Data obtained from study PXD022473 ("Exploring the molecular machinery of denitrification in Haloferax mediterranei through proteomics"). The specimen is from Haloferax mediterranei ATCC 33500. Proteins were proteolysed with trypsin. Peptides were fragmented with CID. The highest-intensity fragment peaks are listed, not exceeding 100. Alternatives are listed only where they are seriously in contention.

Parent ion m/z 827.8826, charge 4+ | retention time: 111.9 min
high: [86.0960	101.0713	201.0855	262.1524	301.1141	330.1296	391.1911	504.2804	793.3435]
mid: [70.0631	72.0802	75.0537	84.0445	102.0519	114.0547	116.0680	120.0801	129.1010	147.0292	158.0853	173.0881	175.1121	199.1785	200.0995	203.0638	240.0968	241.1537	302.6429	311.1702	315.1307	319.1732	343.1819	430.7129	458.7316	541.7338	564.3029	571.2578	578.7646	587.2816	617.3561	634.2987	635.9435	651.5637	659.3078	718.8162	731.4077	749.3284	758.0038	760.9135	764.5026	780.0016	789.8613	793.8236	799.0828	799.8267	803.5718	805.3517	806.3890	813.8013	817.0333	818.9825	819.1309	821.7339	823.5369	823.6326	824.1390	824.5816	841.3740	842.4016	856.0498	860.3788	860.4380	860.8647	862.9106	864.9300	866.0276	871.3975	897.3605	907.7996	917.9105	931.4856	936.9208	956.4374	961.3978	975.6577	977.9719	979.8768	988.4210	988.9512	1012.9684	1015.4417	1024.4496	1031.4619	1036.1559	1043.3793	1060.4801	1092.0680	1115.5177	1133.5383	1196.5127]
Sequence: AEEIRQDGQEQADDIIAAAESDAENILESR with a sodium ion in place of a proton (+21.982 Da) (unlocalised)
Est. probability: 90%
Taxon: Haloferax mediterranei
Ions assigned: Imm-E-H2O (84.0445); Imm-L/I (86.0960); Imm-Q (101.0713); b2 (201.0855); y2 (262.1524); QDG internal (301.1141); GQE internal (315.1307); b3 (330.1296); y3 (391.1911); y4 (504.2804); b10++ (578.7646); y5 (617.3561); y6 (731.4077); y14++ (749.3284); b14++ (793.3435); parent-NH3++++ (823.6326); b15-NH3++ (841.3740); b7 (842.4016); y7 (860.4380); y8 (931.4856); b19++ (1012.9684); y10-H2O (1115.5177); y10 (1133.5383)